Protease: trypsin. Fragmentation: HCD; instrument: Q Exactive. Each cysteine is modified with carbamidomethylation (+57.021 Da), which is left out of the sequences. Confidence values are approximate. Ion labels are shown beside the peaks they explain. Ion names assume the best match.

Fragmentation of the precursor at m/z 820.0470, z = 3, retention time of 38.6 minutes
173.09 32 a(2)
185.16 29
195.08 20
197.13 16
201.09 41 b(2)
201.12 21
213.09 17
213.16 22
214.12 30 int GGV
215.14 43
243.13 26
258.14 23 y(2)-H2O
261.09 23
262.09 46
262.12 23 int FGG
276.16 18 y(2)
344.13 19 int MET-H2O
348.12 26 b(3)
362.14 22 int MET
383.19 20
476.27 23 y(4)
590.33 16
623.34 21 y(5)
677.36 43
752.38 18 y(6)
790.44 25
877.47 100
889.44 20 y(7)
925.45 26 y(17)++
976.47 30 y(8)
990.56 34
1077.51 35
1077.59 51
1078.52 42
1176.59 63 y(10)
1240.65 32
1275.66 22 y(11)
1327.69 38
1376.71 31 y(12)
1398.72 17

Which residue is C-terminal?
K, lysine.

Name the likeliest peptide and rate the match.
AEM(+15.99)NFGGVMETVVTSHEFSLEK
Probability correct: 98%
Competing matches: -
Apparently also in the isolation window: ELASYSISLSSLTGGR, 2+, precursor 820.93. Ions: 243.13 = b(2); 590.33 = y(6); 677.36 = y(7); 790.44 = y(8); 877.47 = y(9); 990.56 = y(10); 1077.59 = y(11); 1240.65 = y(12); 1327.69 = y(13); 1398.72 = y(14)